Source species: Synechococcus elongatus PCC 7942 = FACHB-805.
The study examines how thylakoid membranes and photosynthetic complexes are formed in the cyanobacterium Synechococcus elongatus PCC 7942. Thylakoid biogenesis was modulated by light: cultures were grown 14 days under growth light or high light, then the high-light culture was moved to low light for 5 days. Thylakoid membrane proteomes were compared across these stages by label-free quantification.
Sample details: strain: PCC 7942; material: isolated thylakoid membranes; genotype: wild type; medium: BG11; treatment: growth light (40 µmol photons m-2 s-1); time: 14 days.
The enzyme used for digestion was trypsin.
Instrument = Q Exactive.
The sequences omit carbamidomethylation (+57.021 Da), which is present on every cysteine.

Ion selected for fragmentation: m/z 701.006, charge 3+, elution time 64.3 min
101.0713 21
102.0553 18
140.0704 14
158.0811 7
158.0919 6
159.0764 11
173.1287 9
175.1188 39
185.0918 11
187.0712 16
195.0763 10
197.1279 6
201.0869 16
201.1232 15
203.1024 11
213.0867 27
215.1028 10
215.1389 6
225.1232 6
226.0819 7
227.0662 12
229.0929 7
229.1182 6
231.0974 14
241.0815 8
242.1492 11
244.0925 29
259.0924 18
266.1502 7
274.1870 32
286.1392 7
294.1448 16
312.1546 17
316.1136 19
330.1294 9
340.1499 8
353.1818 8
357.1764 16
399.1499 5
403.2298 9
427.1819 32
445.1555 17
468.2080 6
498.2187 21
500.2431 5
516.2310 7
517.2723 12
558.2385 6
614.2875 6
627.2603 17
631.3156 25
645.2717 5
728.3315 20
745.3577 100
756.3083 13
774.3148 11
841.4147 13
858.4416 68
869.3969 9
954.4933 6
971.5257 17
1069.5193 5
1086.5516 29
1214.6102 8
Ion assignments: {"y1 +R": 175.1188, "y2 +V": 274.1870, "y3 +E": 403.2298, "y4 +N": 517.2723, "y5 +N": 631.3156, "y6 +N": 745.3577, "y7 +L": 858.4416, "y8 +L": 971.5257, "y9 +D": 1086.5516, "y10 +Q": 1214.6102, "b2 +ET": 231.0974, "b5 +VDA": 516.2310, "b6 +E": 645.2717, "b7 +E": 774.3148, "y1-NH3": 158.0919, "y4-NH3": 500.2431, "y5-NH3": 614.2875, "y6-NH3": 728.3315, "y7-NH3": 841.4147, "y8-NH3": 954.4933, "y9-NH3": 1069.5193, "b2-H2O": 213.0867, "b3-H2O": 312.1546, "b4-H2O": 427.1819, "b5-H2O": 498.2187, "b6-H2O": 627.2603, "b7-H2O": 756.3083, "a1": 102.0553, "a2": 203.1024, "internal-DA-CO": 159.0764, "internal-TV-CO": 173.1287, "internal-DA": 187.0712, "internal-AE": 201.0869, "internal-TV": 201.1232, "internal-VD": 215.1028, "internal-NN": 229.0929, "internal-DL": 229.1182, "internal-EE-H2O": 241.0815, "internal-LQ": 242.1492, "internal-QD": 244.0925, "internal-EE": 259.0924, "internal-VDA": 286.1392, "internal-DAE": 316.1136, "internal-AEE": 330.1294, "internal-LQD": 357.1764, "internal-DAEE": 445.1555, "imm Q": 101.0713}
Candidate: ETVDAEELQDLLNNNEVR (almost certain)
Modified residues: none | Chemical formula: C86H141N25O36 | Theoretical neutral mass: 2099.9971 Da | Share of listed intensity explained: 85% | Bond coverage: 14 of 17 | From protein: ATP-dependent zinc metalloprotease FtsH (ftsH, Q31RJ0) | Protein positions: 591-608 | Taxon: Synechococcus elongatus | Measured neutral mass: 2099.996 Da | Order not shown by the fragments: E1-T2, V3-A5